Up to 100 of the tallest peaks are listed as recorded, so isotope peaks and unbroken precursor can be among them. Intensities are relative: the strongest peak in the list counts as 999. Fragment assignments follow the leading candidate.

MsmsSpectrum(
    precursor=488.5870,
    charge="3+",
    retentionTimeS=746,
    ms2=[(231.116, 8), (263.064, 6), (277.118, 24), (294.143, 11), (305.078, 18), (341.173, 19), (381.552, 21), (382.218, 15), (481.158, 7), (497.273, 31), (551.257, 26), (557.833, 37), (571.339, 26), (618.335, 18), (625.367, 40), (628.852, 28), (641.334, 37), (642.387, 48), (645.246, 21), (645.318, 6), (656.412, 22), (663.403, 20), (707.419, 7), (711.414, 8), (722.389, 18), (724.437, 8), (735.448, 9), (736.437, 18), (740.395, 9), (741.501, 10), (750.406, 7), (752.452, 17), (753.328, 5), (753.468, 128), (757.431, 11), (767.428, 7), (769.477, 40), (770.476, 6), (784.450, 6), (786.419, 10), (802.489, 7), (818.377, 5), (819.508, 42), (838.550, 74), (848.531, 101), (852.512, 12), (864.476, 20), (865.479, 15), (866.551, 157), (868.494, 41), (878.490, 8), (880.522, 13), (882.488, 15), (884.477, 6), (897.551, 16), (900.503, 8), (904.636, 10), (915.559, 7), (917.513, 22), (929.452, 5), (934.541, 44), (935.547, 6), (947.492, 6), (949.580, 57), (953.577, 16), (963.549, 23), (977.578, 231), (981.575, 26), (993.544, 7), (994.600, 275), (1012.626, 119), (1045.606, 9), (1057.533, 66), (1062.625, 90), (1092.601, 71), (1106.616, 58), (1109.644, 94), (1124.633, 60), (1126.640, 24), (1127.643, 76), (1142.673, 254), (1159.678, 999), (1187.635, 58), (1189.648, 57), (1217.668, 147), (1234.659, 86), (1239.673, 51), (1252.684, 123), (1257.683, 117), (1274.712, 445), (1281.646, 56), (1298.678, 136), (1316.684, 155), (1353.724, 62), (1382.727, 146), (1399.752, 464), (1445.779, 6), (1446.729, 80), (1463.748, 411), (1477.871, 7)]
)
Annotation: 1159.678 [y(9)]; 1274.712 [y(10)]; 1463.748 [p]; 1142.673 [y(9)-NH3]; 1298.678 [b(10)]; 753.468 [internal-PKDRKK]; 1257.683 [y(10)-NH3]; 1062.625 [y(8)]; 1234.659 [b(10)-CH4SO]; 1057.533 [b(8)]; 1106.616 [b(9)-CH4SO]; 1281.646 [b(10)-NH3]; 934.541 [y(7)]; 819.508 [y(6)]; 625.367 [internal-PKDRK]; 641.334 [b(10)-NH3 2+]; 497.273 [internal-PKDR]; 628.852 [y(10)-H2O 2+]; 571.339 [y(9)-H2O 2+]; 277.118 [y(2)-NH3]; 917.513 [y(7)-NH3]; 645.246 [b(5)]; 663.403 [y(5)]; 341.173 [internal-DPK]; 305.078 [b(2)]; 294.143 [y(2)]; 1045.606 [y(8)-NH3]; 802.489 [y(6)-NH3]; 993.544 [b(8)-CH4SO]; 935.547 [y(7) M+1]; 929.452 [b(7)]
Putative IDs:
  (+42.01)-M(+15.99)DPKDRKKIQF - very strong, 99%
Calculated monoisotopic mass: 1462.7602 Da
Precursor error: -14.4 ppm
Share of listed intensity explained: 49%
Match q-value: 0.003
Order not fixed by the main ion series: none

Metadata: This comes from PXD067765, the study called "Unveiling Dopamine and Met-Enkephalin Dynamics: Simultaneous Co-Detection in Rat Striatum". The sample is from Rattus norvegicus. Fast-scan cyclic voltammetry at carbon microelectrodes was used to co-detect dopamine and met-enkephalin release in rat striatal slices under electrical stimulation of varying parameters. Peptides released from slices were captured on C18 microbeads and analysed by mass spectrometry to validate the enkephalin signals. Conditions of this sample: material: striatal slice releasate; extract: C18 microbead capture. No protease was added before measurement. Data were collected on timsTOF Pro 2.